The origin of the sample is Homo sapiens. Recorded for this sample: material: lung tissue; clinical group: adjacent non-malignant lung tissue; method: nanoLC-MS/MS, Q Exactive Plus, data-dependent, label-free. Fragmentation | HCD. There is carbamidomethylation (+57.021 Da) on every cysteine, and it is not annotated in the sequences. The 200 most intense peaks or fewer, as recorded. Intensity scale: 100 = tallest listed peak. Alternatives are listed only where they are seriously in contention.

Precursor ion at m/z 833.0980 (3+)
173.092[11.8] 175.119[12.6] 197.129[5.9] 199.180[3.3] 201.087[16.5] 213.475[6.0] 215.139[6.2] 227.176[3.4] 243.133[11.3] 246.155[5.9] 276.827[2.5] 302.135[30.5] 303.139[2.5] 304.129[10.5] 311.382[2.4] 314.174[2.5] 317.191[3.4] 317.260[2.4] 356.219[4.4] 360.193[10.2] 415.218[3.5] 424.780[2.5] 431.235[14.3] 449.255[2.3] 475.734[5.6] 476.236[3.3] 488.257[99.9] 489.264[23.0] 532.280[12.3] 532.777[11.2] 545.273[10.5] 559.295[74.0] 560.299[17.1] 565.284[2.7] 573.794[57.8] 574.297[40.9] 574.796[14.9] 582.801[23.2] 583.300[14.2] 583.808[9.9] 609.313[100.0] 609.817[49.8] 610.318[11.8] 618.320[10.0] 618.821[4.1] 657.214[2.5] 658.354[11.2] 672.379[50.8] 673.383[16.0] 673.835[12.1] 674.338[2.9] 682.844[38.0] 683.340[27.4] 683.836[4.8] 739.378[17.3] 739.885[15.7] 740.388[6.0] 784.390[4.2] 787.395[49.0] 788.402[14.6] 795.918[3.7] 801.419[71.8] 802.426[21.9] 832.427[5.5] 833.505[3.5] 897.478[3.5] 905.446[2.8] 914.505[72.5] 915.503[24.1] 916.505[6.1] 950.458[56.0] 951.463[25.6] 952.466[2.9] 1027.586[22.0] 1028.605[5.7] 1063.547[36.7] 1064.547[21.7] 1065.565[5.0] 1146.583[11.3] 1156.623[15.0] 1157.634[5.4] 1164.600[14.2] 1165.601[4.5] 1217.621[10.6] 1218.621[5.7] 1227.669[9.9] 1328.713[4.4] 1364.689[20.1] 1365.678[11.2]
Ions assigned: 173.092 (TA internal), 175.119 (y1+), 197.129 (LT-H2O internal), 199.180 (IL-CO internal), 201.087 (AE internal), 215.139 (LT internal), 227.176 (IL internal), 243.133 (LE internal), 246.155 (y2+), 302.135 (TAE internal), 303.139 (TAE internal 13C), 317.191 (y3+), 356.219 (EIL internal), 415.218 (LTAE internal), 431.235 (y4+), 488.257 (y5+), 489.264 (y5+ 13C), 559.295 (y6+), 560.299 (y6+ 13C), 672.379 (y7+), 673.383 (y7+ 13C), 784.390 (y8-NH3+), 801.419 (y8+), 802.426 (y8+ 13C), 897.478 (y9-NH3+), 914.505 (y9+), 915.503 (y9+ 13C), 916.505 (y9+ 13C2), 1027.586 (y10+), 1156.623 (y11+), 1157.634 (y11+ 13C), 1227.669 (y12+), 1328.713 (y13+)
Peptide call: VYM(ox)AAVLEYLTAEILELAGNAAR 90%
PTMs: oxidation on M3
Calculated mass: 2496.2934 Da
Precursor mass error: -8.5 ppm
Measured neutral mass: 2496.272 Da
Order taken from the database: V1-L10